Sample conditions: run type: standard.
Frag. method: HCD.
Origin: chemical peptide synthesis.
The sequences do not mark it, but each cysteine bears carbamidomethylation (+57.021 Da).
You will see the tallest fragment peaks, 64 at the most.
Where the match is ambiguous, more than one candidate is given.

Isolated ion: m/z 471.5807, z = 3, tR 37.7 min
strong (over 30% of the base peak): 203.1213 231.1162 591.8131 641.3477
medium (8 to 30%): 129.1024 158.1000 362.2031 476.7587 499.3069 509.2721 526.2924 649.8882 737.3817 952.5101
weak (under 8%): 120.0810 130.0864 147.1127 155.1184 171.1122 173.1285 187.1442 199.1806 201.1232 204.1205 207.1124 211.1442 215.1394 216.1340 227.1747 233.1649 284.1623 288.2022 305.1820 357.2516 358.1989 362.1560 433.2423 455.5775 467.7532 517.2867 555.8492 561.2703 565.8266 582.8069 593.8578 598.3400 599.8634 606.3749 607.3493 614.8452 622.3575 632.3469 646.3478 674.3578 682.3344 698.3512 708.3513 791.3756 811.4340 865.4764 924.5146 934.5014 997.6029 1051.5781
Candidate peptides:
- MVMVSKDLFGTGK (prob. 99%)
Formula: C62H105N15O18S2
Monoisotopic mass: 1411.7203 Da
Mass error: -0.1 ppm
Bonds covered: 11 of 12
Precursor neutral mass: 1411.720 Da
Peak annotations:
591.8131  y11²⁺
203.1213  a2
231.1162  b2
641.3477  y12²⁺
526.2924  y10²⁺
952.5101  y9
476.7587  y9²⁺
737.3817  y7
129.1024  y1-H2O
509.2721  y5
362.2031  y4
622.3575  y6
120.0810  immonium F
1051.5781  y10
147.1127  y1
582.8069  y11-H2O²⁺
216.1340  int SK
865.4764  y8
433.2423  y8²⁺
632.3469  y12-H2O²⁺
934.5014  y9-H2O
130.0864  y1-NH3
305.1820  y3
362.1560  b3
517.2867  y10-H2O²⁺
791.3756  b7
467.7532  y9-H2O²⁺